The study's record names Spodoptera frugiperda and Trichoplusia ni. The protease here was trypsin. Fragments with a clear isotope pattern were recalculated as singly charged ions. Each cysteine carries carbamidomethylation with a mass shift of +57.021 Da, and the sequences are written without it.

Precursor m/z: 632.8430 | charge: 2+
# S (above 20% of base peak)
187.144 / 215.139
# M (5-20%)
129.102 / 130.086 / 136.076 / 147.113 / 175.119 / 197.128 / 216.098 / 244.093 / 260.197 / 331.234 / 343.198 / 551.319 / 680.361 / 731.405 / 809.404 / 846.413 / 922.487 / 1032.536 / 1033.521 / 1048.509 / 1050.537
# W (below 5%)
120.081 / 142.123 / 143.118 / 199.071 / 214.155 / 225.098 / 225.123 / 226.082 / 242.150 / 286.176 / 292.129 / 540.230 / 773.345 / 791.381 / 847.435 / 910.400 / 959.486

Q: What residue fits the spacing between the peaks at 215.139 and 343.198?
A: A gap of 128.059 fits glutamine (Q), residue mass 128.059.

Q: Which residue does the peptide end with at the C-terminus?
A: K = lysine.

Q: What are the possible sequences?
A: TIQLEEGYAIK
P(correct): 99%

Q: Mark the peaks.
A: 147.113 y1 | 260.197 y2 | 331.234 y3 | 551.319 y5 | 680.361 y6 | 809.404 y7 | 922.487 y8 | 1050.537 y9 | 215.139 b2 | 343.198 b3 | 129.102 y1-H2O | 130.086 y1-NH3 | 1032.536 y9-H2O | 1033.521 y9-NH3 | 197.128 b2-H2O | 187.144 a2 | 214.155 internal IQ-CO | 242.150 internal IQ | 292.129 internal GYA | 136.076 imm. Y

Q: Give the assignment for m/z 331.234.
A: m/z 331.234 is due to y3, that is, the last 3 residues (AIK), charge 1+.